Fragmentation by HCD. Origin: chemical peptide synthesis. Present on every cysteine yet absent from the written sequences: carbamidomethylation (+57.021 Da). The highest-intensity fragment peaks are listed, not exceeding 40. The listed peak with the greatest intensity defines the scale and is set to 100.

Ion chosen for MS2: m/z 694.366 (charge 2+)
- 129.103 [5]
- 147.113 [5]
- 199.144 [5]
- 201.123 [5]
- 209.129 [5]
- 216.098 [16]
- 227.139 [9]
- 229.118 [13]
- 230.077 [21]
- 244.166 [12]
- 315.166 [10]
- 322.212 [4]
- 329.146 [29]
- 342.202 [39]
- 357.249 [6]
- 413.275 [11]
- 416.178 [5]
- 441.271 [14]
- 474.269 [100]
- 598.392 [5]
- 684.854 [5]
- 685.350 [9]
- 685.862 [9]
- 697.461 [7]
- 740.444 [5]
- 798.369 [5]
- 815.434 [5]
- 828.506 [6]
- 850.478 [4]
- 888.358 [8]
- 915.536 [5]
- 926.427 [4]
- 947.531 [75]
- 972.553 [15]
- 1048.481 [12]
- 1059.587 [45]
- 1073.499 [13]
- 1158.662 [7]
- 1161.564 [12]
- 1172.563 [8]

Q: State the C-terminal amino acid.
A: It is lysine (K).

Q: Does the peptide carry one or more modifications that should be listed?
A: No, none to report.

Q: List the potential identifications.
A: NDVSGSMVLQLPK
Match confidence: 99%

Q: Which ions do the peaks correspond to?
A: [(129.103, "y_1-18"), (147.113, "y_1"), (227.139, "y_2-17"), (230.077, "b_2"), (244.166, "y_2"), (329.146, "b_3"), (357.249, "y_3"), (416.178, "b_4"), (598.392, "y_5"), (697.461, "y_6"), (828.506, "y_7"), (915.536, "y_8"), (972.553, "y_9"), (1059.587, "y_10"), (1158.662, "y_11")]

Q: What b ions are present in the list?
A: b2, b3 and b4.

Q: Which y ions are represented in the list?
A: y1, y2, y3, y5, y6, y7, y8, y9, y10 and y11.

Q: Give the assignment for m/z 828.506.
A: At m/z 828.506: y_7, corresponding to the last 7 residues (MVLQLPK), charge 1+.